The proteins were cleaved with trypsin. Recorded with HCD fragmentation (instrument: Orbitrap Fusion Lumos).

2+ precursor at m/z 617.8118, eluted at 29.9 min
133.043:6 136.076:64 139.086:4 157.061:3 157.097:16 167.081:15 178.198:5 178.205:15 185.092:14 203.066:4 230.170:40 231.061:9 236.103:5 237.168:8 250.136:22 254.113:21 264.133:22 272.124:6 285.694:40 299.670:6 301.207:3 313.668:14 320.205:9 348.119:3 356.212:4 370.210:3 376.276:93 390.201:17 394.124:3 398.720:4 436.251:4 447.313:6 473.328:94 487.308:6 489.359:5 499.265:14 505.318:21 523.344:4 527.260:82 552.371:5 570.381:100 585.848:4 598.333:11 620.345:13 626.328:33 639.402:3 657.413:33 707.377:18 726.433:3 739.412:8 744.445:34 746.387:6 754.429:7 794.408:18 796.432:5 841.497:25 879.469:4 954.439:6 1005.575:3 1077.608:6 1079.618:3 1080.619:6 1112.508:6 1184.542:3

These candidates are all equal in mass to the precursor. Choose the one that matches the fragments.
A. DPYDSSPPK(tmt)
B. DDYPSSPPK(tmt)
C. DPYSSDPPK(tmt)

Answer: B

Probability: 99%
Ion assignments: imm(Y) = 136.076 | internal-PS-CO = 157.097 | internal-PS-H2O = 167.081 | internal-PS = 185.092 | a2 = 203.066 | tag ion = 230.170 | b2 = 231.061 | internal-PSS-H2O = 254.113 | internal-PSS = 272.124 | y4-H2O++ = 320.205 | y1 = 376.276 | b3 = 394.124 | y2 = 473.328 | y3-H2O = 552.371 | y3 = 570.381 | y4-H2O = 639.402 | y4 = 657.413 | y5-H2O = 726.433 | y5 = 744.445 | y6 = 841.497